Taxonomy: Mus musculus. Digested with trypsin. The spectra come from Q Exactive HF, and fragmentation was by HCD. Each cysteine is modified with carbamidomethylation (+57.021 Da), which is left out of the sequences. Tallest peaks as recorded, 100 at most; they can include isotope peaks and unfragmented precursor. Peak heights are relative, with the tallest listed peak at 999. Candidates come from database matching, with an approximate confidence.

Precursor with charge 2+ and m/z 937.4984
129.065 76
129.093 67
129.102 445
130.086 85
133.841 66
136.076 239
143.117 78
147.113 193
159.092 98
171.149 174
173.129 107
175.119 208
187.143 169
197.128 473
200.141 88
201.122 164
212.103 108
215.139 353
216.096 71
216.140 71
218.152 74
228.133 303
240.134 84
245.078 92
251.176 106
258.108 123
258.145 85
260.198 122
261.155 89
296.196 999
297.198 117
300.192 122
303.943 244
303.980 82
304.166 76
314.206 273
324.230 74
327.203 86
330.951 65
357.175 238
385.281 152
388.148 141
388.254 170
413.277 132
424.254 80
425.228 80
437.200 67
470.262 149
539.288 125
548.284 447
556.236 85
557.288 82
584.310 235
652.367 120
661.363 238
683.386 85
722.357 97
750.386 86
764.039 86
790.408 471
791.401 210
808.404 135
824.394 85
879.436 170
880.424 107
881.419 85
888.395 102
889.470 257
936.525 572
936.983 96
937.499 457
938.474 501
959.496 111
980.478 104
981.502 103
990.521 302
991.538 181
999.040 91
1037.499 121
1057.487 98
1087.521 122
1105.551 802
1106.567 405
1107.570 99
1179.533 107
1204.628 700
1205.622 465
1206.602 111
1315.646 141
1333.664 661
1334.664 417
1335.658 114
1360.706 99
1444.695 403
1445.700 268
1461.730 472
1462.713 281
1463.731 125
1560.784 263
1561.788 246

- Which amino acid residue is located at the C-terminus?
  Lysine, symbol K.

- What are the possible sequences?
  ITVVQEVDTVEICGALK
Estimated probability: 99%
Competing matches: -

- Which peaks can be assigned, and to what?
  147.11 -> y1, 260.20 -> y2, 388.25 -> y4, 548.28 -> y5, 661.36 -> y6, 790.41 -> y7, 889.47 -> y8, 990.52 -> y9, 1105.55 -> y10, 1204.63 -> y11, 1333.66 -> y12, 1461.73 -> y13, 1560.78 -> y14, 215.14 -> b2, 314.21 -> b3, 413.28 -> b4, 129.10 -> y1-H2O, 130.09 -> y1-NH3, 1315.65 -> y12-H2O, 1444.70 -> y13-NH3, 722.36 -> y13-H2O++, 197.13 -> b2-H2O, 296.20 -> b3-H2O, 652.37 -> b6-H2O, 187.14 -> a2, 385.28 -> a4, 937.50 -> precursor++, 129.07 -> GA internal, 173.13 -> TV-CO internal, 200.14 -> VQ-CO internal, 201.12 -> TV internal, 228.13 -> VQ internal, 258.11 -> QE internal, 300.19 -> TVV internal, 327.20 -> VVQ internal, 357.18 -> VQE internal, 216.14 -> b2 iso1, 297.20 -> b3-H2O iso1, 1205.62 -> y11 iso1, 1334.66 -> y12 iso1, 1335.66 -> y12 iso2, 1445.70 -> y13-NH3 iso1, 1561.79 -> y14 iso1

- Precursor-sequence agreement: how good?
  Computed m/z 937.5006, giving -2.4 ppm error.